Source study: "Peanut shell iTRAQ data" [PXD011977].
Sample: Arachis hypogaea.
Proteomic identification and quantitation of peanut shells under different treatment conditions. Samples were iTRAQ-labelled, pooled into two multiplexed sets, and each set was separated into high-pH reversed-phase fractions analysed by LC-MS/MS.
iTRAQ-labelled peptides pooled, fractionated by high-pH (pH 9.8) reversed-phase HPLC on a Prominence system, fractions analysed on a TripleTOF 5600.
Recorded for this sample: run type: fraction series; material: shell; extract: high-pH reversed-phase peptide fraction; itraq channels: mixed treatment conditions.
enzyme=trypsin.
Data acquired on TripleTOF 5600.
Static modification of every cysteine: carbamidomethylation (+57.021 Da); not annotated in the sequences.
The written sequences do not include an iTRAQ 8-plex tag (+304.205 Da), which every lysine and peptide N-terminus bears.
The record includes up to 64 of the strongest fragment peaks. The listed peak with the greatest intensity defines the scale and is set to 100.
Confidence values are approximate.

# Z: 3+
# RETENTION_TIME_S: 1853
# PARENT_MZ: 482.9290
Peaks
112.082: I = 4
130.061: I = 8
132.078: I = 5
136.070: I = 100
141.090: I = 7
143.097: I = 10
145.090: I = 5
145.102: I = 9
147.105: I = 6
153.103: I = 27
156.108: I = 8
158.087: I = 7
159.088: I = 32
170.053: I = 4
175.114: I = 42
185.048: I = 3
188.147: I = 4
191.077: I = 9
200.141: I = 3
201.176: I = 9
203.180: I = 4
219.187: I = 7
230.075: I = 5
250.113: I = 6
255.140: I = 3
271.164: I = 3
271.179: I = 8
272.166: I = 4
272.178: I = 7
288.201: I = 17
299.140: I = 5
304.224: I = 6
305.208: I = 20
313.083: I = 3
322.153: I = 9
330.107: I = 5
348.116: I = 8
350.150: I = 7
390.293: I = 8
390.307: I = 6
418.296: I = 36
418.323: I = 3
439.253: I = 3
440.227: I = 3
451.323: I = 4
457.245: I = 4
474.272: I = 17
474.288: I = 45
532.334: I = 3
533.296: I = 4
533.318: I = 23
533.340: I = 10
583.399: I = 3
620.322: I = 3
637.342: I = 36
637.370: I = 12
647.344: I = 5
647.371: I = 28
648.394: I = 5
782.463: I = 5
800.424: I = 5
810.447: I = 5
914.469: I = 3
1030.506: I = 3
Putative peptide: IDNYYWLR [confident]
Modifications: only the fixed ones | Error: +2.9 ppm | Cleavages seen: 6 of 7 | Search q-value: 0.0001 | Observed mass: 1445.765 Da | Residues the ladder does not order: L7-R8
Annotation:
y2-NH3	271.179
y2	288.201
a1	390.307
b1	418.296
y3	474.288
b2	533.318
y4-NH3	620.322
y4	637.342
b3	647.371
y5	800.424
y6	914.469